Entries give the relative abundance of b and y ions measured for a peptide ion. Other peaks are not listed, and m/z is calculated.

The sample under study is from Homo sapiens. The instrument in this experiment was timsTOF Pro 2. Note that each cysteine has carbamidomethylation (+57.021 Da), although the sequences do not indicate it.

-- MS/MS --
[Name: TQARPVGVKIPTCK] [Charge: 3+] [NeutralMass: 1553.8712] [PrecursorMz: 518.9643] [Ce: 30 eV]
|No.|peak_mz|Intensity|annotation|
|-----|-----|-----|-----|
|1|307.143|358|y2|
|2|408.191|275|y3|
|3|457.252|288|b4|
|4|469.283|380|b9++|
|5|505.244|1000|y4|
|6|525.825|463|b10++|
|7|554.305|349|b5|
|8|574.351|432|b11++|
|9|618.328|638|y5|
|10|627.871|262|y11++|
|11|653.373|424|b6|
|12|663.390|445|y12++|
|13|704.890|245|b13++|
|14|710.394|733|b7|
|15|727.419|240|y13++|
|16|746.423|336|y6|
|17|809.463|965|b8|
|18|902.513|109|y8|
|19|937.558|223|b9|
|20|1050.642|511|b10|

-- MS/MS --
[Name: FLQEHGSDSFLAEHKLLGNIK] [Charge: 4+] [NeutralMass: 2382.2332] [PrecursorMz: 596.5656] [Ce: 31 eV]
|No.|peak_mz|Intensity|annotation|
|-----|-----|-----|-----|
|1|461.795|382|y8++|
|2|501.220|661|b9++|
|3|518.261|296|b4|
|4|526.317|409|y9++|
|5|544.345|156|y5|
|6|561.835|344|y10++|
|7|618.377|1000|y11++|
|8|655.320|188|b5|
|9|657.429|726|y6|
|10|666.815|516|b12++|
|11|691.911|349|y12++|
|12|785.524|419|y7|
|13|792.941|48|y14++|
|14|836.457|441|y15++|
|15|864.968|516|y16++|
|16|914.400|258|b8|
|17|922.583|247|y8|
|18|933.497|538|y17++|
|19|998.018|726|y18++|
|20|1001.432|253|b9|
|21|1051.626|339|y9|
|22|1122.663|586|y10|
|23|1148.501|344|b10|
|24|1261.585|285|b11|

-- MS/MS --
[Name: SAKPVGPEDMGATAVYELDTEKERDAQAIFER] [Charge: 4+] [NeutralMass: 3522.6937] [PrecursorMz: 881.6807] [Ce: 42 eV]
|No.|peak_mz|Intensity|annotation|
|-----|-----|-----|-----|
|1|242.150|503|b5++|
|2|287.171|441|b3|
|3|483.293|486|b5|
|4|535.253|266|b11++|
|5|540.314|412|b6|
|6|656.814|966|b14++|
|7|681.860|576|y11++|
|8|706.348|486|b15++|
|9|763.410|531|y6|
|10|766.409|277|b8|
|11|787.880|373|b16++|
|12|796.905|1000|y13++|
|13|834.447|458|y7|
|14|854.418|232|y14++|
|15|881.436|311|b9|
|16|949.474|350|y8|
|17|975.482|316|y16++|
|18|1012.477|299|b10|
|19|1016.980|345|b20++|
|20|1057.013|424|y17++|
|21|1069.498|209|b11|
|22|1081.502|441|b21++|
|23|1106.548|424|y18++|
|24|1140.535|243|b12|
|25|1142.066|356|y19++|
|26|1192.590|299|y20++|
|27|1241.583|136|b13|
|28|1256.619|282|y22++|
|29|1411.689|282|b15|

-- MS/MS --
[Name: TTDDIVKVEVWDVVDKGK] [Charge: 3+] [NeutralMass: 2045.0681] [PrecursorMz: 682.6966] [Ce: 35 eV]
|No.|peak_mz|Intensity|annotation|
|-----|-----|-----|-----|
|1|323.200|661|y6++|
|2|332.229|339|y3|
|3|433.157|539|b4|
|4|447.256|504|y4|
|5|473.753|878|y8++|
|6|523.287|843|y9++|
|7|546.241|792|b5|
|8|546.325|896|y5|
|9|645.309|426|b6|
|10|645.393|487|y6|
|11|750.925|661|y13++|
|12|760.420|609|y7|
|13|773.404|626|b7|
|14|800.417|226|b14++|
|15|807.467|565|y14++|
|16|864.980|748|y15++|
|17|872.472|522|b8|
|18|922.494|739|y16++|
|19|946.499|426|y8|
|20|950.489|600|b17++|
|21|1001.515|261|b9|
|22|1045.568|687|y9|
|23|1100.583|1000|b10|
|24|1174.610|513|y10|